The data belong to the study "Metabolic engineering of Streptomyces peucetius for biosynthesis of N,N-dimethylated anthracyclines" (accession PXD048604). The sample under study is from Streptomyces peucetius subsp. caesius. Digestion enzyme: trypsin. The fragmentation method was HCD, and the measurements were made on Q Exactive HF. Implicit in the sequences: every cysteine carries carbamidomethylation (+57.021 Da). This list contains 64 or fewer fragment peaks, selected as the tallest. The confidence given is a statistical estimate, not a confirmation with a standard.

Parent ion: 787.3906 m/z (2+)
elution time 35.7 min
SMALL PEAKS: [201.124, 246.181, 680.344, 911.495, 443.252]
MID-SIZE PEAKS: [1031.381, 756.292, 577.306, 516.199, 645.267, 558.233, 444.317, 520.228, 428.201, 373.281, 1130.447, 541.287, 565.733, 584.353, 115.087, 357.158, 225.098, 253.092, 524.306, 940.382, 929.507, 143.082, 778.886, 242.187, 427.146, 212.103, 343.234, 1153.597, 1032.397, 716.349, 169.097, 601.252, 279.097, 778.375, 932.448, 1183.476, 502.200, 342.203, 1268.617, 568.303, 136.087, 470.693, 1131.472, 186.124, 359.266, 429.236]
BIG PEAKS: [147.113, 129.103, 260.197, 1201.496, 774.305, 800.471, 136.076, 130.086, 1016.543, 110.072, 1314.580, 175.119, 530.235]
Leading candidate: AAYDHSEPCVAIIK
P(correct): 99%
Chemical formula: C69H108N18O22S
Theoretical neutral mass: 1572.7606 Da
Precursor mass error: +3.8 ppm
Explained intensity: 76%
Cleavages seen: 10 of 13
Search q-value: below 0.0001
Organism: Streptomyces peucetius
Precursor neutral mass: 1572.767 Da
Identified fragments: imm(H) (110.072), a2 (115.087), y1-18 (129.103), y1-17 (130.086), imm(Y) (136.076), b2 (143.082), y1 (147.113), int HS (225.098), y2-18 (242.187), int DH (253.092), y2 (260.197), int YD (279.097), int PCV (357.158), y3 (373.281), y4 (444.317), b9^2 (516.199), a5 (530.235), b5 (558.233), b10^2 (565.733), y10-18^2 (568.303), y10^2 (577.306), b11^2 (601.252), b6 (645.267), y12^2 (716.349), b7-18 (756.292), b7 (774.305), parent-18^2 (778.375), y7 (800.471), y8-18 (911.495), y8 (929.507), y9 (1016.543), b9 (1031.381), b10 (1130.447), y10 (1153.597), b11-18 (1183.476), b11 (1201.496), b12 (1314.580)